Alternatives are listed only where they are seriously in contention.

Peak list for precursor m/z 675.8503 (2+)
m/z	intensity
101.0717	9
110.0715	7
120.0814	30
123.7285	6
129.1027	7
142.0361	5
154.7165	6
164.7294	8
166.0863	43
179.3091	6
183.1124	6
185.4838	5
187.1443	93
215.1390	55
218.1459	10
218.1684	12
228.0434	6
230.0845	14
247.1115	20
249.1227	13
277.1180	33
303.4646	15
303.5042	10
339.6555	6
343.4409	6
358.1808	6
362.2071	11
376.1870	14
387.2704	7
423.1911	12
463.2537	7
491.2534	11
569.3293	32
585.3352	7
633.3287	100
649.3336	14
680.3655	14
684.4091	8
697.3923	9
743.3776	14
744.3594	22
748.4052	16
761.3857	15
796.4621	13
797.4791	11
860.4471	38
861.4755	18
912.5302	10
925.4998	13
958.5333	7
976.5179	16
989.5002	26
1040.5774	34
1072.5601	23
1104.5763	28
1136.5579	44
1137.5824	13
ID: TLFEVQPLM[Oxidation]EK (0.99)
PTMs: oxidation on M9
Chemical formula: C61H99N13O19S
Mass error: -3.0 ppm
Explained intensity: 62%
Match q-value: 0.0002
Peak identities: {"y5": 633.33, "a2": 187.14, "b2": 215.14, "y9": 1136.56, "y7": 860.45, "int. FE": 277.12, "y5-CH4SO": 569.33, "imm. F": 120.08, "y8": 989.50, "y9-CH4SO": 1072.56, "y6-NH3": 744.36, "y6": 761.39, "int. FEV": 376.19, "y6-H2O": 743.38, "int. FE-CO": 249.12, "y8-CH4SO": 925.50, "y7-CH4SO": 796.46, "y3": 423.19, "b4": 491.25, "b3": 362.21, "y6-CH4SO": 697.39, "imm. Q": 101.07, "a4": 463.25, "y1-H2O": 129.10, "int. PLM[Oxidation]": 358.18}
Probable co-eluting peptide: VM[Oxidation]QDLVM[Oxidation]DVLR, 2+, precursor 675.84. Ions: b2 247.11, y3 387.27, y5 649.33, y6 748.41, y8 976.52, y9 1104.58

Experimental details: The biological material was derived from Drosophila melanogaster. Sample details: material: cultured cells; medium: Schneider's Drosophila medium; time: 48 h. Protease used: trypsin. Acquisition details: instrument Q Exactive HF, fragmentation HCD.